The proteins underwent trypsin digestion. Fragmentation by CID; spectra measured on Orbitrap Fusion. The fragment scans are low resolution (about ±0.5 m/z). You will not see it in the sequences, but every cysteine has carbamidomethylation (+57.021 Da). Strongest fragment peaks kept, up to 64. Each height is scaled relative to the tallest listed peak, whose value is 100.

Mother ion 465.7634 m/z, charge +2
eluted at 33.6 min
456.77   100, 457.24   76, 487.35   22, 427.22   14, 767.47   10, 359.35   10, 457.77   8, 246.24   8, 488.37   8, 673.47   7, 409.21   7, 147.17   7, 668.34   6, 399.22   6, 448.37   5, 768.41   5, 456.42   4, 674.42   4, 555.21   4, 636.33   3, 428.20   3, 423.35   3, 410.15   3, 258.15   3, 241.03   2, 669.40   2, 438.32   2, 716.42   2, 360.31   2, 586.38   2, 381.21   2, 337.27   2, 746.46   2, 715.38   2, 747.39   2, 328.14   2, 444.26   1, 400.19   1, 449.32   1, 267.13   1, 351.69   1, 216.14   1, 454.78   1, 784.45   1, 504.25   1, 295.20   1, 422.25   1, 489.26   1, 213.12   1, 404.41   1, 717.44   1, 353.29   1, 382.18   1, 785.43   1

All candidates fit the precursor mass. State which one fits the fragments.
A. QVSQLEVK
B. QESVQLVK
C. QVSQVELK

Final answer: B, QESVQLVK.

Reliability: almost certain, 99%
Annotation:
mz,ion
147.17,y1
241.03,b2-NH3
246.24,y2
258.15,b2
359.35,y3
360.31,y3 iso1
427.22,b4-NH3
428.20,b4-NH3 iso1
456.77,parent-H2O(2+)
487.35,y4
488.37,y4 iso1
555.21,b5-NH3
586.38,y5
668.34,b6-NH3
669.40,b6-NH3 iso1
673.47,y6
674.42,y6 iso1
767.47,b7-NH3
768.41,b7-NH3 iso1